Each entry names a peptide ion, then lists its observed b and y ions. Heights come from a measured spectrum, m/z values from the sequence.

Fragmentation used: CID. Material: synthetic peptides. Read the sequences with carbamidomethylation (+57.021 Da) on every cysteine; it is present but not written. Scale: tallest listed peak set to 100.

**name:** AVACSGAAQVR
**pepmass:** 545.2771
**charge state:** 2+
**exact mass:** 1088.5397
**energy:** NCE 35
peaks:
  171.113/10 b(2)
  175.119/12 y(1)
  242.150/9 b(3)
  274.187/15 y(2)
  301.174/1 y(6)++
  402.181/33 b(4)
  402.246/33 y(3)
  424.706/100 y(8)++
  460.224/83 y(9)++
  473.283/27 y(4)
  489.213/13 b(5)
  509.759/9 y(10)++
  601.342/35 y(6)
  617.271/16 b(7)
  688.308/65 b(8)
  688.374/65 y(7)
  816.367/11 b(9)
  848.404/26 y(8)
  915.435/17 b(10)
  919.441/38 y(9)

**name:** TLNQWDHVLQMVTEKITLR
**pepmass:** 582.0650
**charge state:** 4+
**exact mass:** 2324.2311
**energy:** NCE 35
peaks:
  175.119/1 y(1)
  215.139/49 b(2)
  253.829/1 y(6)+++
  287.512/1 y(7)+++
  288.203/3 y(2)
  315.719/4 y(5)++
  320.534/1 y(8)+++
  329.182/5 b(3)
  364.214/1 y(9)+++
  380.240/1 y(6)++
  389.251/5 y(3)
  430.764/7 y(7)++
  444.595/3 y(11)+++
  448.206/3 b(7)++
  457.241/7 b(4)
  480.298/7 y(8)++
  497.741/5 b(8)++
  502.335/14 y(4)
  523.304/28 y(13)+++
  545.818/17 y(9)++
  554.283/26 b(9)++
  561.647/47 y(14)+++
  608.642/2 b(15)+++
  609.847/20 y(10)++
  618.312/7 b(10)++
  623.673/36 y(15)+++
  630.430/6 y(5)
  643.320/6 b(5)
  646.336/3 b(16)+++
  666.359/100 y(16)+++
  666.389/100 y(11)++
  680.019/2 b(17)+++
  715.924/11 y(12)++
  717.714/4 b(18)+++
  733.366/5 b(12)++
  758.347/5 b(6)
  759.472/11 y(6)
  783.890/3 b(13)++
  784.453/6 y(13)++
  841.967/5 y(14)++
  848.412/2 b(14)++
  860.520/5 y(7)
  895.406/2 b(7)
  912.459/2 b(15)++
  935.006/20 y(15)++
  959.588/1 y(8)
  969.001/2 b(16)++
  994.474/2 b(8)
  1019.525/1 b(17)++
  1090.629/1 y(9)
  1107.558/1 b(9)
  1218.688/1 y(10)
  1235.617/1 b(10)
  1465.726/1 b(12)

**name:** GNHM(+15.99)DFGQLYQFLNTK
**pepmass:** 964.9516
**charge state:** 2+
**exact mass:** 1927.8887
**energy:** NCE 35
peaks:
  309.131/4 b(3)
  362.203/11 y(3)
  452.174/1 b(8)++
  456.166/5 b(4)
  475.287/12 y(4)
  513.785/1 y(8)++
  571.193/9 b(5)
  577.814/1 y(9)++
  590.248/1 b(10)++
  606.325/1 y(10)++
  622.356/25 y(5)
  654.277/10 b(11)++
  679.859/1 y(11)++
  718.261/16 b(6)
  727.812/2 b(12)++
  737.372/1 y(12)++
  750.414/25 y(6)
  775.283/6 b(7)
  784.354/2 b(13)++
  810.890/2 y(13)++
  841.375/3 b(14)++
  879.419/100 y(14)++
  891.899/8 b(15)++
  903.341/15 b(8)
  913.478/38 y(7)
  936.441/7 y(15)++
  1016.425/21 b(9)
  1026.562/25 y(8)
  1154.620/7 y(9)
  1179.489/20 b(10)
  1211.642/37 y(10)
  1307.547/17 b(11)
  1358.710/27 y(11)
  1454.616/11 b(12)
  1473.737/24 y(12)
  1567.700/15 b(13)
  1620.773/17 y(13)
  1681.743/5 b(14)
  1757.832/1 y(14)

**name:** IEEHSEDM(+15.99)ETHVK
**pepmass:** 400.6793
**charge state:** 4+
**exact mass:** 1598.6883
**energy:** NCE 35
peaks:
  147.113/5 y(1)
  243.134/45 b(2)
  246.181/7 y(2)
  254.127/3 y(6)+++
  255.121/7 b(4)++
  298.637/3 b(5)++
  335.483/1 y(8)+++
  363.159/4 b(6)++
  364.494/10 y(9)+++
  372.177/5 b(3)
  380.687/27 y(6)++
  383.240/17 y(3)
  420.672/10 b(7)++
  438.200/12 y(7)++
  452.179/4 b(11)+++
  453.194/61 y(11)+++
  484.288/73 y(4)
  485.202/10 b(12)+++
  494.190/6 b(8)++
  496.209/100 y(12)+++
  502.721/5 y(8)++
  509.235/4 b(4)
  546.237/18 y(9)++
  558.711/6 b(9)++
  596.267/1 b(5)
  613.330/7 y(5)
  614.767/7 y(10)++
  677.764/4 b(11)++
  679.288/1 y(11)++
  727.299/2 b(12)++
  760.366/1 y(6)
  840.337/1 b(7)
  987.372/1 b(8)

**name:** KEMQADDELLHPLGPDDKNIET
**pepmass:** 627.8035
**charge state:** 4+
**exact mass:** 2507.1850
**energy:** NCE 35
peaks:
  195.096/1 b(3)++
  249.108/1 y(2)
  258.145/1 b(2)
  259.126/1 b(4)++
  294.644/2 b(5)++
  360.182/2 y(6)++
  362.192/1 y(3)
  389.185/4 b(3)
  409.671/2 b(7)++
  437.540/1 b(11)+++
  466.222/6 y(8)++
  474.192/9 b(8)++
  476.235/2 y(4)
  494.733/2 y(9)++
  517.244/10 b(4)
  521.279/3 y(14)+++
  526.592/2 b(14)+++
  530.734/10 b(9)++
  551.275/2 y(10)++
  558.943/8 b(15)+++
  564.293/3 y(15)+++
  587.276/10 b(10)++
  588.281/11 b(5)
  597.286/8 b(16)+++
  599.801/6 y(11)++
  602.635/3 y(16)+++
  604.330/3 y(5)
  635.628/3 b(17)+++
  655.806/16 b(11)++
  664.657/1 y(18)+++
  668.331/4 y(12)++
  678.326/5 b(18)+++
  703.308/10 b(6)
  704.332/5 b(12)++
  707.343/5 y(19)+++
  719.357/4 y(6)
  724.873/9 y(13)++
  754.035/28 b(20)+++
  760.874/26 b(13)++
  789.385/48 b(14)++
  794.037/3 y(21)+++
  818.335/14 b(7)
  834.384/3 y(7)
  837.911/4 b(15)++
  845.936/2 y(15)++
  895.425/100 b(16)++
  903.449/6 y(16)++
  931.437/2 y(8)
  947.378/13 b(8)
  952.938/14 b(17)++
  960.963/1 y(17)++
  988.458/3 y(9)
  996.481/1 y(18)++
  1016.986/1 b(18)++
  1060.462/4 b(9)
  1060.511/4 y(19)++
  1101.542/1 y(10)
  1130.549/1 b(20)++
  1173.546/4 b(10)
  1190.552/1 y(21)++
  1198.595/1 y(11)
  1310.604/1 b(11)
  1407.657/1 b(12)
  1448.738/1 y(13)
  1520.741/1 b(13)
  1577.763/1 b(14)
  1674.816/1 b(15)

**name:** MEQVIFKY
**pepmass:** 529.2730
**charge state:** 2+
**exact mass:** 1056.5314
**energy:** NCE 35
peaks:
  182.081/34 y(1)
  261.090/39 b(2)
  285.668/2 y(4)++
  310.176/48 y(2)
  335.202/1 y(5)++
  389.149/47 b(3)
  438.736/20 b(7)++
  457.245/76 y(3)
  463.753/3 y(7)++
  488.217/50 b(4)
  570.329/64 y(4)
  601.301/76 b(5)
  669.397/51 y(5)
  748.370/100 b(6)
  797.456/88 y(6)
  876.465/55 b(7)
  926.498/21 y(7)

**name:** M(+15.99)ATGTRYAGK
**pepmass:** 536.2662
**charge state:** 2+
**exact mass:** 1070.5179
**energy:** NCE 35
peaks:
  204.134/10 y(2)
  219.080/45 b(2)
  275.171/18 y(3)
  320.127/12 b(3)
  348.195/2 y(6)++
  377.149/3 b(4)
  399.184/2 b(7)++
  427.230/60 y(8)++
  438.235/27 y(4)
  462.749/10 y(9)++
  463.213/10 b(9)++
  478.197/2 b(5)
  594.336/13 y(5)
  634.298/24 b(6)
  695.383/13 y(6)
  752.405/100 y(7)
  797.361/17 b(7)
  853.453/96 y(8)
  868.398/71 b(8)
  924.490/7 y(9)
  925.420/63 b(9)

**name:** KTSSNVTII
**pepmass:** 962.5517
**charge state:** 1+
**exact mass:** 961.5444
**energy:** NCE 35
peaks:
  317.182/1 b(3)
  346.234/1 y(3)
  404.214/1 b(4)
  445.302/1 y(4)
  518.257/2 b(5)
  559.345/1 y(5)
  617.325/24 b(6)
  646.377/1 y(6)
  718.373/15 b(7)
  733.409/1 y(7)
  831.457/100 b(8)
  834.457/2 y(8)

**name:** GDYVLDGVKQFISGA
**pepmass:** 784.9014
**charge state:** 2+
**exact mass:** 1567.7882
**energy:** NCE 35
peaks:
  234.108/11 y(3)
  336.119/8 b(3)
  347.193/10 y(4)
  375.711/1 y(7)++
  425.245/1 y(8)++
  435.187/13 b(4)
  474.245/1 b(9)++
  494.261/8 y(5)
  511.269/1 y(10)++
  538.275/2 b(10)++
  548.271/15 b(5)
  567.811/1 y(11)++
  611.809/37 b(11)++
  617.346/5 y(12)++
  622.320/14 y(6)
  663.298/21 b(6)
  668.351/60 b(12)++
  698.877/7 y(13)++
  711.867/41 b(13)++
  720.320/6 b(7)
  740.378/27 b(14)++
  750.414/95 y(7)
  756.391/1 y(14)++
  819.388/71 b(8)
  849.483/8 y(8)
  906.504/40 y(9)
  947.483/7 b(9)
  1021.531/40 y(10)
  1075.542/20 b(10)
  1134.615/25 y(11)
  1222.610/42 b(11)
  1233.684/2 y(12)
  1335.694/100 b(12)
  1396.747/1 y(13)
  1422.726/2 b(13)
  1479.748/1 b(14)